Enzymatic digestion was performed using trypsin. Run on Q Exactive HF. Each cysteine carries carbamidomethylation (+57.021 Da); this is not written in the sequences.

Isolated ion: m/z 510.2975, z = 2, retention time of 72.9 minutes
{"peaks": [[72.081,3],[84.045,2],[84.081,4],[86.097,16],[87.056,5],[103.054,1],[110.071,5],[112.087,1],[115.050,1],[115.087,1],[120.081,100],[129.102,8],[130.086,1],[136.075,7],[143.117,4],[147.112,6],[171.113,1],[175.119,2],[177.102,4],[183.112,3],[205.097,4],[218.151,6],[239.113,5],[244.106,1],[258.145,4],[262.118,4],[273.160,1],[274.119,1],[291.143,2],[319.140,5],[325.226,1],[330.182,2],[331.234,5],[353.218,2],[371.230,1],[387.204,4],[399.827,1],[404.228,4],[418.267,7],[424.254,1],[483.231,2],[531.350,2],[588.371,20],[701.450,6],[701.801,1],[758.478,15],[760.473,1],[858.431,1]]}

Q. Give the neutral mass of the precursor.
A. 1018.580 Da [(m/z − 1.00728) × 2].

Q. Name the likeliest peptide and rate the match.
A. GGFGLGLSLAK (0.99)

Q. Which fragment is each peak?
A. 120.081 imm F | 588.371 y6 | 86.097 imm L/I | 758.478 y8 | 129.102 y1-H2O | 418.267 y4 | 218.151 y2 | 701.450 y7 | 147.112 y1 | 319.140 b4 | 87.056 a2 | 331.234 y3 | 84.081 imm K-NH3 | 177.102 GF-CO internal | 143.117 GL-CO internal | 258.145 GLS internal | 205.097 GF internal | 262.118 b3 | 531.350 y5 | 291.143 a4 | 371.230 y8-NH3(2+) | 244.106 b3-H2O | 130.086 y1-NH3 | 171.113 GL internal | 115.050 b2

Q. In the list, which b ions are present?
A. b2, b3 and b4.

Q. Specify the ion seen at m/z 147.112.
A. m/z 147.112 represents y1, namely the last residue (K), charge 1+.

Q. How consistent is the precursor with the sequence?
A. A theoretical m/z of 510.2978 puts the error at -0.7 ppm.

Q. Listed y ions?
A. y1, y2, y3, y4, y5, y6, y7 and y8.